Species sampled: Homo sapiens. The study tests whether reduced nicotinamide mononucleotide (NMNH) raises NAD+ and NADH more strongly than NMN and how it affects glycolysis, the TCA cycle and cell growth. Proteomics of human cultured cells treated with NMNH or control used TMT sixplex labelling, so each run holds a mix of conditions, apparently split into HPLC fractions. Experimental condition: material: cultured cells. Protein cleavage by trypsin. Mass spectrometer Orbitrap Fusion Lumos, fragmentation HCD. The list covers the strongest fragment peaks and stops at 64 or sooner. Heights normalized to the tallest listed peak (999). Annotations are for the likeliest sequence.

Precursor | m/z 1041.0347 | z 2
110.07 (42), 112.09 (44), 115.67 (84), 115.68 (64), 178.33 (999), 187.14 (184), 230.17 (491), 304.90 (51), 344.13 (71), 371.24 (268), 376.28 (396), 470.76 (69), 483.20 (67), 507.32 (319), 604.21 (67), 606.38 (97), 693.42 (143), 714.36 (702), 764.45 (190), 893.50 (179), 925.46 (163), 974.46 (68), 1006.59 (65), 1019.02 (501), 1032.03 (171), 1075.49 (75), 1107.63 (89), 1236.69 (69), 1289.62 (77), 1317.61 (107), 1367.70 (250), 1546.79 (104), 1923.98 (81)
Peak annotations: b6 = 714.36 | cleaved tag = 230.17 | y1 = 376.28 | y2 = 507.32 | b3 = 371.24 | y10 = 1367.70 | y5 = 764.45 | a2 = 187.14 | y6 = 893.50 | p-H2O++ = 1032.03 | y14-NH3++ = 925.46 | y4 = 693.42 | b11 = 1317.61 | y3 = 606.38 | y8 = 1107.63 | a11 = 1289.62 | b9 = 1075.49 | internal-PMD = 344.13 | y9 = 1236.69 | b8 = 974.46 | internal-PMDME = 604.21 | y7 = 1006.59 | R-NH3 immonium = 112.09
Possible sequences:
1) TIRPMDMETIEASVMK(+229.16), probability 0.99
Monoisotopic mass: 2080.0570 Da
Matched intensity: 68%
Protein match: Pyruvate dehydrogenase E1 component subunit beta, mitochondrial (PDHB, P11177)
Location: 270-285
Taxon: Homo sapiens
Residues the ladder does not order: T1-R3, P4-D6